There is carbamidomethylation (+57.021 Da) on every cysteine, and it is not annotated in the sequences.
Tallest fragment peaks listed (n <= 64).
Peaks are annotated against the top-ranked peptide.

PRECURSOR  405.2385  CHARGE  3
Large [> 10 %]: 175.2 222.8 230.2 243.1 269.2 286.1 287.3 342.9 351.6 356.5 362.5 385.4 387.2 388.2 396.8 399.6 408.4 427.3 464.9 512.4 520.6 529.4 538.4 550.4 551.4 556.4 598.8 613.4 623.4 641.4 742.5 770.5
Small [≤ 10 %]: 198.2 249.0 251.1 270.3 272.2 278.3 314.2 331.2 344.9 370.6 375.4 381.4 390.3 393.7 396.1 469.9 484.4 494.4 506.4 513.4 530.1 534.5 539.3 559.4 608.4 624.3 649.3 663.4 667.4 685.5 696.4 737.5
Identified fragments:
y1 +R	175.2
y2 +R	331.2
y3^2 +L	222.8
y4^2 +E	287.3
y6^2 +LE	408.4
y7^2 +L	464.9
y8^3 +R	362.5
b2 +ER	286.1
b4 +LL	512.4
b5 +E	641.4
b6 +E	770.5
b8^2 +LR	520.6
y2-NH3	314.2
y3-NH3	427.3
y4-NH3	556.4
y5-NH3	685.5
b2-NH3	269.2
b4-H2O	494.4
b5-H2O	623.4
prec-H2O^3	399.6
b4 isotope	513.4
b5-H2O isotope	624.3
Rank 1: ERLLEELRR (confidence 0.99)
Modified residues: none
Chemical formula: C51H92N18O16
Calculated mass: 1212.6939 Da
Share of listed intensity explained: 57%
Cleavages seen: 8 of 8
Measured neutral mass: 1212.694 Da
Order not fixed by the main ion series: none

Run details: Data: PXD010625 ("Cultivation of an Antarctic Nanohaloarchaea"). Cell pellet bead-beaten in RIPA buffer; proteins separated on 3-8% Tris-acetate gel, silver-stained, sliced by size range, reduced, alkylated, trypsin-digested in gel; nanoLC-MS/MS on Orbitrap Fusion Lumos. Conditions of this sample: run type: fraction series; organism: Candidatus Nanohaloarchaeum antarcticus with Halorubrum lacusprofundi (enrichment co-culture); material: cells (whole cell protein extract); extract: SDS-PAGE gel slice, in-gel trypsin digest; fraction: gel slice 175-315 kDa. The peptides result from digestion with trypsin. Acquisition instrument: Orbitrap Fusion Lumos. The fragment scans are low resolution (about ±0.5 m/z).